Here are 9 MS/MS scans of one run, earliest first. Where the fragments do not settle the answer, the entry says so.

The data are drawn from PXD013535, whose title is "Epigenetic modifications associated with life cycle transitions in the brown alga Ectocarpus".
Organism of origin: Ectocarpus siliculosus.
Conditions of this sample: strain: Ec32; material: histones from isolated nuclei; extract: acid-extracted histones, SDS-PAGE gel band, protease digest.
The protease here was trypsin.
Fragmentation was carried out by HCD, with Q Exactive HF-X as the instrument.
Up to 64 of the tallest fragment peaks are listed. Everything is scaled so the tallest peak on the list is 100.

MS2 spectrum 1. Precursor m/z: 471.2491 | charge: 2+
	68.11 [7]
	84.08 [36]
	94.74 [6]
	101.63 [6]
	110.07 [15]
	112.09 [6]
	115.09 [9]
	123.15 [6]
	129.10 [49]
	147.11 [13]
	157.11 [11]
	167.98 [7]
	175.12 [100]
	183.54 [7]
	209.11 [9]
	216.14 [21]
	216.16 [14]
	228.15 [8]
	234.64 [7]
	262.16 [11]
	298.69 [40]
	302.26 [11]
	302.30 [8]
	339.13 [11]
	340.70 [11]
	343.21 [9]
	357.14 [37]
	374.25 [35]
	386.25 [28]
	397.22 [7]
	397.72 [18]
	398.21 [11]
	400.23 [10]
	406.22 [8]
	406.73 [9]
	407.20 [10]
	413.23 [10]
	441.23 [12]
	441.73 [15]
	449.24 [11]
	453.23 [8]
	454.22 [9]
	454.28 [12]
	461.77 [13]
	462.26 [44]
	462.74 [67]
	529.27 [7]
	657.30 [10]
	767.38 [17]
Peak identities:
* 84.08 = immonium K-NH3
* 110.07 = immonium H
* 112.09 = immonium R-NH3
* 157.11 = y1-H2O
* 175.12 = y1
* 400.23 = b3
* 407.20 = y6²⁺
* 413.23 = y3
* 462.74 = prec-NH3²⁺
* 529.27 = b4
* 657.30 = y5
* 767.38 = b6
Match: KRDETHR
Match confidence: 60%
Other candidates: other - 40%

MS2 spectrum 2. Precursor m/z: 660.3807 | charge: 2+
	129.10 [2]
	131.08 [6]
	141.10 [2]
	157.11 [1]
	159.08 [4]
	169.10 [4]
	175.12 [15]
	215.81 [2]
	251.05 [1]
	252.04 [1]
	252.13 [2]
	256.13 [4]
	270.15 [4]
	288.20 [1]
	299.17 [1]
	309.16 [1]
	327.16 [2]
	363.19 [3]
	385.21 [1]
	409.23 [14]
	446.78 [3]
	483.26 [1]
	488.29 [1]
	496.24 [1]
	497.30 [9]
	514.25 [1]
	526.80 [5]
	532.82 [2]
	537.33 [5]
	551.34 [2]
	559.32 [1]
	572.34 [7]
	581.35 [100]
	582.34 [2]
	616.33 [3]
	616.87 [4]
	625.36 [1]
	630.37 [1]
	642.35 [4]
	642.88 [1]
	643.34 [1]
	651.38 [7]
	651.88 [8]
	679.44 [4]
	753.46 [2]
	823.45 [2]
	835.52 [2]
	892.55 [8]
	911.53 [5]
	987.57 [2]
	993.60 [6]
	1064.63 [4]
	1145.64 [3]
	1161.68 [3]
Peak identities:
* 131.08 = a2
* 141.10 = internal AP-CO
* 157.11 = y1-H2O
* 159.08 = b2
* 169.10 = internal AP
* 175.12 = y1
* 252.13 = internal PAT-H2O
* 256.13 = b3
* 270.15 = internal PAT
* 299.17 = a4
* 309.16 = b4-H2O
* 327.16 = b4
* 409.23 = y3
* 446.78 = y8²⁺
* 483.26 = internal PATGGV
* 488.29 = y9-H2O²⁺
* 497.30 = y9²⁺
* 532.82 = y10²⁺
* 537.33 = y4
* 572.34 = y11-H2O²⁺
* 581.35 = y11²⁺
* 616.87 = y12²⁺
* 651.38 = prec-H2O²⁺
* 651.88 = prec-H2O²⁺+i
* 679.44 = y5
* 835.52 = y7
* 892.55 = y8
* 911.53 = b10
* 993.60 = y9
* 1064.63 = y10
* 1145.64 = b12
* 1161.68 = y11
Match: SAPATGGVK(+14.02)KPHR
Match confidence: 85%
Other candidates: SAPATGGVKK(+14.02)PHR - 15%

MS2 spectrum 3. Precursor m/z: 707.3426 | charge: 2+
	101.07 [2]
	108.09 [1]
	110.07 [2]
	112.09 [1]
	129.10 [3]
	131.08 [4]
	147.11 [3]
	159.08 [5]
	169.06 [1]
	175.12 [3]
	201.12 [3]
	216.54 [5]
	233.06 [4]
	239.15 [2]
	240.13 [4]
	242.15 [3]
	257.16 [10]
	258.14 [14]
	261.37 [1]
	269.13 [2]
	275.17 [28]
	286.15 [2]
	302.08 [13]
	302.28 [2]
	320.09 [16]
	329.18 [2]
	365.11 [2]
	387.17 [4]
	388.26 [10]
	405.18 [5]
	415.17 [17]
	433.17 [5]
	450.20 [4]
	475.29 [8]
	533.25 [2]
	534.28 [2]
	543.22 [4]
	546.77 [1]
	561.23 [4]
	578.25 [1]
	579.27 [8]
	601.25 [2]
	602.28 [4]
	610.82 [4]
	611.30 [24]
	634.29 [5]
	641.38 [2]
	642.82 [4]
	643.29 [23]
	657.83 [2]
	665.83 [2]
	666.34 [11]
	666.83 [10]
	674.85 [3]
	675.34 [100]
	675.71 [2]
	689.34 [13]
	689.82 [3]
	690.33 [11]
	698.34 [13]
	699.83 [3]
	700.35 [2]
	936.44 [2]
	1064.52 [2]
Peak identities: no ion series assigned
Match: unassigned

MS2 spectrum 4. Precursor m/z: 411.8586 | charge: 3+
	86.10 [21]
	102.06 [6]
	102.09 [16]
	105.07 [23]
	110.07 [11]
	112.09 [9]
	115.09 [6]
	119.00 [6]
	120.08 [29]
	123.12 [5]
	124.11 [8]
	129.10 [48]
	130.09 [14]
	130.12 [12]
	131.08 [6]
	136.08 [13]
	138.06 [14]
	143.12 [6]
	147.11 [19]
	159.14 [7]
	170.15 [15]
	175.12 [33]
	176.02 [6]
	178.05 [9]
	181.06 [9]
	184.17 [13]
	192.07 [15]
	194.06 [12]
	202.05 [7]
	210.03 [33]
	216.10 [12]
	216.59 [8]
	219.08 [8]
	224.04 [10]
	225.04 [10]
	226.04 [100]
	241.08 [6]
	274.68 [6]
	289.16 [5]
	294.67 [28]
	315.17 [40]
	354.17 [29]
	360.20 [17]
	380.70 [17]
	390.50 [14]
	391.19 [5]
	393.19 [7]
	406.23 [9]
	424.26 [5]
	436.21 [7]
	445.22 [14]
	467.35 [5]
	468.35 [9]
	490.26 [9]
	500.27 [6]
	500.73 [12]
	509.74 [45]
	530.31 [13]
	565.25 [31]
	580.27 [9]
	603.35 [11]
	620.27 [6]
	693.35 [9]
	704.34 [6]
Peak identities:
* 102.06 = immonium E
* 112.09 = immonium R-NH3
* 175.12 = y1
* 216.10 = b2
* 294.67 = y4²⁺
* 380.70 = y6²⁺
* 436.21 = y7-H2O²⁺
* 445.22 = y7²⁺
* 500.27 = y3-NH3
* 500.73 = y8-H2O²⁺
* 509.74 = y8²⁺
* 565.25 = y9-NH3²⁺
Match: SQEEGDAWRR
Match confidence: 85%
Other candidates: other - 15%

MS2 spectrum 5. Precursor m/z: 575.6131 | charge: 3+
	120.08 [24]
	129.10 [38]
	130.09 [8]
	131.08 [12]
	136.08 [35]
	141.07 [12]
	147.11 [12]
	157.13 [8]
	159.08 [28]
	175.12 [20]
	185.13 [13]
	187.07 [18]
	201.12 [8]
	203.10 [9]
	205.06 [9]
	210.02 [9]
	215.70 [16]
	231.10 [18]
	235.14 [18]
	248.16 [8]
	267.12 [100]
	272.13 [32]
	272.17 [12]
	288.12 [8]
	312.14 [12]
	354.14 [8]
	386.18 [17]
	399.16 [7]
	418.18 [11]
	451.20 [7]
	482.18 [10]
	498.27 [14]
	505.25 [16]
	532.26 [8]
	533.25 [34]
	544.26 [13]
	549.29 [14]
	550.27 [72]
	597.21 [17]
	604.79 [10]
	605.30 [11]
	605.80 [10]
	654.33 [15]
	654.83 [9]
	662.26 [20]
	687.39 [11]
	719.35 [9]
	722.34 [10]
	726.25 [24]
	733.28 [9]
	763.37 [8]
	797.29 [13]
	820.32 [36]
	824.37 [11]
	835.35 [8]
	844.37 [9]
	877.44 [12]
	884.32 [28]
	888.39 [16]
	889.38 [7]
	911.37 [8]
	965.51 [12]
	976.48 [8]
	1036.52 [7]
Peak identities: no ion series assigned
Match: unassigned

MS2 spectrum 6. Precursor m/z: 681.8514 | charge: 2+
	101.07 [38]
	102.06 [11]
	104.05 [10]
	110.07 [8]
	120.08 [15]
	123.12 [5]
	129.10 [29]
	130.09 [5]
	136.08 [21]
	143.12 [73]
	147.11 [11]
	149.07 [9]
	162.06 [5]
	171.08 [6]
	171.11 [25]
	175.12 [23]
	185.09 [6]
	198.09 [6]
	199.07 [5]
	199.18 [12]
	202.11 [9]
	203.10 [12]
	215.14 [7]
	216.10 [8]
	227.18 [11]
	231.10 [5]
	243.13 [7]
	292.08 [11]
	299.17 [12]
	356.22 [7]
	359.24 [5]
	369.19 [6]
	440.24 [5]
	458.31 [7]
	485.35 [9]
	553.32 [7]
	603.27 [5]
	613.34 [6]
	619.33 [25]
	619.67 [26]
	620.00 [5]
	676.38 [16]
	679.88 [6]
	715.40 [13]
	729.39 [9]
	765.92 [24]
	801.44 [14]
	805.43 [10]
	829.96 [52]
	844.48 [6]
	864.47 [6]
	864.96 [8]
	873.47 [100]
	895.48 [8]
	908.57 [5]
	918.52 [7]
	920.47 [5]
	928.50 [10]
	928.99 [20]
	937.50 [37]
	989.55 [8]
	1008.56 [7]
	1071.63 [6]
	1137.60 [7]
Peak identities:
* 104.05 = immonium M
* 120.08 = immonium F
* 129.10 = y1-H2O
* 130.09 = y1-NH3
* 136.08 = immonium Y
* 147.11 = y1
* 292.08 = b2
* 485.35 = y4
* 908.57 = y7
* 1071.63 = y8
Match: MC(+57.02)YYFLPIKK
Match confidence: 65%
Other candidates: other - 35%
Likely also present: LLELENVLHQR (2+, m/z 682.39): y1 175.12, b2 227.18, b3 356.22, y3 440.24, y4 553.32, y7 895.48, y8 1008.56, y9 1137.60

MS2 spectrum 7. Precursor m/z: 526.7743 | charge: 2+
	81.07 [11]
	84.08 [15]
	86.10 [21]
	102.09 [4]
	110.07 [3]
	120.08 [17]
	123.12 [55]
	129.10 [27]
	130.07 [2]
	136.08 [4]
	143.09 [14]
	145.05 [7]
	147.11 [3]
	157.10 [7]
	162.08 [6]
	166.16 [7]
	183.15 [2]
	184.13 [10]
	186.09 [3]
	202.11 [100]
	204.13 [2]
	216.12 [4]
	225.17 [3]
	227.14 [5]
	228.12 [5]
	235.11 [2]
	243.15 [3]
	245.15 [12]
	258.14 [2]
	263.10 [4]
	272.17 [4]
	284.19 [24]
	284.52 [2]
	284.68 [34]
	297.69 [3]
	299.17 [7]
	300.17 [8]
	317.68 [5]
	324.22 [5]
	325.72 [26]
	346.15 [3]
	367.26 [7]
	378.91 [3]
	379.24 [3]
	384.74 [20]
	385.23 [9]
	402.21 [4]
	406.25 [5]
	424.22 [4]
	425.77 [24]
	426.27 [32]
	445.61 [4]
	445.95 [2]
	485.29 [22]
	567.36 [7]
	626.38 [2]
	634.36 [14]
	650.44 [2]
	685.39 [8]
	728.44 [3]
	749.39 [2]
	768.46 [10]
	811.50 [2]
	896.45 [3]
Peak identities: no ion series assigned
Match: not identified

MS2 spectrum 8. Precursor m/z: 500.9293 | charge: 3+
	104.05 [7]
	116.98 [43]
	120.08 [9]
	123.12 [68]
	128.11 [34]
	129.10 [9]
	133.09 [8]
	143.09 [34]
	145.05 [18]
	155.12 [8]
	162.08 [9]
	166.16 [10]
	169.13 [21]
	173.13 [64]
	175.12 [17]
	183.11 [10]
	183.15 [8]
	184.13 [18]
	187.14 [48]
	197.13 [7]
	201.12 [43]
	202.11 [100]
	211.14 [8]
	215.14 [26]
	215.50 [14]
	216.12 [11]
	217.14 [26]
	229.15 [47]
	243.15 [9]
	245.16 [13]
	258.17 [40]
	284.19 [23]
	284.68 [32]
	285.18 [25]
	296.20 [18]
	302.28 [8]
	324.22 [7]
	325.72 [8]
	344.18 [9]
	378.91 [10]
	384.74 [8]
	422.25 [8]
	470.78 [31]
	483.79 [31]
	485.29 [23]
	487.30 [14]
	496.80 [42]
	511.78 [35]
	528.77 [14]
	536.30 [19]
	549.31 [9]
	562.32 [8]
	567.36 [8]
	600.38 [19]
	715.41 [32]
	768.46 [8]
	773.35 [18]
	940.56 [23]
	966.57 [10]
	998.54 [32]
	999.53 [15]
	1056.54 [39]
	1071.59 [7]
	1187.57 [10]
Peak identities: no ion series assigned
Match: unidentified

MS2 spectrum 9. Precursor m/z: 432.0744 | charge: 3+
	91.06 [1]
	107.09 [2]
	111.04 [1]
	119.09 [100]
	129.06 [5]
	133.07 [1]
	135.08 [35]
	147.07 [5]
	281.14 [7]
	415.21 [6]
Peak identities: no ion series assigned
Match: no confident match